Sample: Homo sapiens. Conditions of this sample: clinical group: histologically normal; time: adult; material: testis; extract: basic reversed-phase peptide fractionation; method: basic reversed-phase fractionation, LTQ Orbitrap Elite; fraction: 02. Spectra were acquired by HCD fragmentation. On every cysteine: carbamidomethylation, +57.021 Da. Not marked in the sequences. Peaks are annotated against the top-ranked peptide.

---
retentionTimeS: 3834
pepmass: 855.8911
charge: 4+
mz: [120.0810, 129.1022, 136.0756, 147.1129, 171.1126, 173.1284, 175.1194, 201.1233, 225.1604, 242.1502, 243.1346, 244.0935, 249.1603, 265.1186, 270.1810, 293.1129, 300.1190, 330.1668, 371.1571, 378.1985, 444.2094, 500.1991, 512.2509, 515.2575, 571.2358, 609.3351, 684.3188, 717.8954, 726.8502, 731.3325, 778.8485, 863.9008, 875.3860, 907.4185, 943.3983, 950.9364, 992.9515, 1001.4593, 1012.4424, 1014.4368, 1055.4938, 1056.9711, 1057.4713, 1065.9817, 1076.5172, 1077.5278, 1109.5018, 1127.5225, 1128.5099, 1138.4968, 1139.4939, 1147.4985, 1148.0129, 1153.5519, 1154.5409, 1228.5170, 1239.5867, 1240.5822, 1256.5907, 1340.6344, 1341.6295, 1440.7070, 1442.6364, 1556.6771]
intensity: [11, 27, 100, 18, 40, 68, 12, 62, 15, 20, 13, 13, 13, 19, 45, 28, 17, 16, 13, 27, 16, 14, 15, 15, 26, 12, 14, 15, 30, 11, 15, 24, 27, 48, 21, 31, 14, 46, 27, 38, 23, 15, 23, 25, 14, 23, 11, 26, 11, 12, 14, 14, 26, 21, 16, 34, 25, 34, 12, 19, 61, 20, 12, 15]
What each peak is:
ion	m/z
y1+ +K	147.1129
y4+ +GSS	378.1985
y5+ +H	515.2575
y7+ +SE	731.3325
y9+ +GS	875.3860
y10+ +H	1012.4424
y12+ +SE	1228.5170
y15++ +NTL	778.8485
y17++ +GL	863.9008
y18++ +S	907.4185
y19++ +S	950.9364
y20++ +T	1001.4593
y21++ +E	1065.9817
b2+ +SL	201.1233
b3+ +E	330.1668
b4+ +N	444.2094
b9+	943.3983
b10+ +A	1014.4368
b11+ +L	1127.5225
y1-H2O+	129.1022
y20-NH3++	992.9515
y21-H2O++	1056.9711
y21-NH3++	1057.4713
y22-H2O++	1138.4968
b11-H2O+	1109.5018
a2+	173.1284
int. GL	171.1126
int. LE	243.1346
int. EN	244.0935
int. YE-CO	265.1186
int. YE	293.1129
int. PSD	300.1190
int. PSDA	371.1571
int. PSDAE	500.1991
int. PSDAEA	571.2358
imm Y	136.0756
What it could be:
1) SLENPSDAEALYETSSGLNTLSEHGSSEHGSSK, near certain
PTMs: none
Calculated mass: 3419.5237 Da
Precursor mass error: +3.4 ppm
Matched intensity: 63%
Species: Homo sapiens
Measured neutral mass: 3419.535 Da
Order not fixed by the main ion series: S1-L2, P5-E9, G17-L18, N19-L21, S22-E23, G25-S26, S27-E28, G30-S32